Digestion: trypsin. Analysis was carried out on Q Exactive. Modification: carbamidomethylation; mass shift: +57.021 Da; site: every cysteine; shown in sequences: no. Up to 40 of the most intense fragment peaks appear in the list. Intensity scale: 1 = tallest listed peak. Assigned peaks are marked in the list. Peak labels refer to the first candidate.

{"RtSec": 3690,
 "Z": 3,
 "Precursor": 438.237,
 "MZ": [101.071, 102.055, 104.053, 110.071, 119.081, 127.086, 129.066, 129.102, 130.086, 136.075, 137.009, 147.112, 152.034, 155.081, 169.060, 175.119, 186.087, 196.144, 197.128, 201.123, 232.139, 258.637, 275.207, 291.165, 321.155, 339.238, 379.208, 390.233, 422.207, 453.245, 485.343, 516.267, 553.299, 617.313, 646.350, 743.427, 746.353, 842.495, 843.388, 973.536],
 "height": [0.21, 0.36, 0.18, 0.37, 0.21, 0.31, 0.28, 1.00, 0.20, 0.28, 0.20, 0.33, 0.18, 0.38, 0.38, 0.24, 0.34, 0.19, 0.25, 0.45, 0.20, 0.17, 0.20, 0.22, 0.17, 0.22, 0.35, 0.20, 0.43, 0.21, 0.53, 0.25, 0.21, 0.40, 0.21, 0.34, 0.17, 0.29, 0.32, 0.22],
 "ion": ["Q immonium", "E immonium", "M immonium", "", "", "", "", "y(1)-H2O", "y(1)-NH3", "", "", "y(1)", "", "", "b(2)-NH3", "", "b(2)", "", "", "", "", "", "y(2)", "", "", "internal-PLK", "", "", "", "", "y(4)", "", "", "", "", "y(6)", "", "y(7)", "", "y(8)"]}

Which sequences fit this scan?
1. GQGPMVQ[Deamidated]EPLKK: 0.98

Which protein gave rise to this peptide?
Microtubule associated protein 6 (MAP6, A0A5F8AFI8, Macaca mulatta), residues 474 to 485; the same sequence is also encoded elsewhere (other genes: 1).